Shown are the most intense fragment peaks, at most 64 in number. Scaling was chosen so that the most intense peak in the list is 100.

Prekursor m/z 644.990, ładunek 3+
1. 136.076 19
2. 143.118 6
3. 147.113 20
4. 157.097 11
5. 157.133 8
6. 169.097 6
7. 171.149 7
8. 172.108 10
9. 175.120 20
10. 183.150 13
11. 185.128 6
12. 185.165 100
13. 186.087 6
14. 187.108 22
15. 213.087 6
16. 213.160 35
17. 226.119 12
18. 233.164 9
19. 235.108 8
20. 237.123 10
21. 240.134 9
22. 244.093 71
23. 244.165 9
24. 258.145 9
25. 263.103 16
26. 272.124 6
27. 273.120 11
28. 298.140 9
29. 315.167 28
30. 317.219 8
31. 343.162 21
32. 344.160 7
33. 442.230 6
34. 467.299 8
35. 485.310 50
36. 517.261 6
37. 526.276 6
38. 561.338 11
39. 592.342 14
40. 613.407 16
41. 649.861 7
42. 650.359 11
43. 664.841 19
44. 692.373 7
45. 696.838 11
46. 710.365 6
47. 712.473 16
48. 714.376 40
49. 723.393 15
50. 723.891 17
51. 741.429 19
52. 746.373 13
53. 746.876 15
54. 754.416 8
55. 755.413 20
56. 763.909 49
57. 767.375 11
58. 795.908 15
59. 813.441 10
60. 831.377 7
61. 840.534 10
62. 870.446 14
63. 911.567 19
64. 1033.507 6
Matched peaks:
175.120 y1+ +R
831.377 y9+
696.838 y13++
746.373 y14++ +V
795.908 y15++ +V
244.093 b3+ +AGD
343.162 b4+ +V
442.230 b5+ +V
526.276 y6-CH4SO+
767.375 y9-CH4SO+
664.841 y13-CH4SO++
714.376 y14-CH4SO++
763.909 y15-CH4SO++
315.167 a4+
136.076 immonium Y
746.876 y14++ M+1
Best candidate: AGDVVVIRYEGPSGGPGM[Oxidation]R
ID confidence: high
Modified residues: oxidation on M18; Matched intensity: 34%; Cleavages seen: 6 of 18; Protein: Dihydroxy-acid dehydratase (ilvD, A0A0K2GGT9); Residues: 428-446; Species: Nitrospira moscoviensis

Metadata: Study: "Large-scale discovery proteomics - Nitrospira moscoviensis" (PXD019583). Source species: Nitrospira moscoviensis. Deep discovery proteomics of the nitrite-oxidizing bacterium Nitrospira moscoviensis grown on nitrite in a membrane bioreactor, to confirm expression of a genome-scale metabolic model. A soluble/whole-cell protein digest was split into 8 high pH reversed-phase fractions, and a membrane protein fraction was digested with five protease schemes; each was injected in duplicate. Experimental condition: strain: M-1; genome: NZ_CP011801.1; material: cells; medium: NOB mineral salts medium with nitrite; setting: membrane bioreactor, steady state; extract: membrane protein fraction (DDM solubilised). The protease here was trypsin. Tandem mass spectra were obtained on Q Exactive.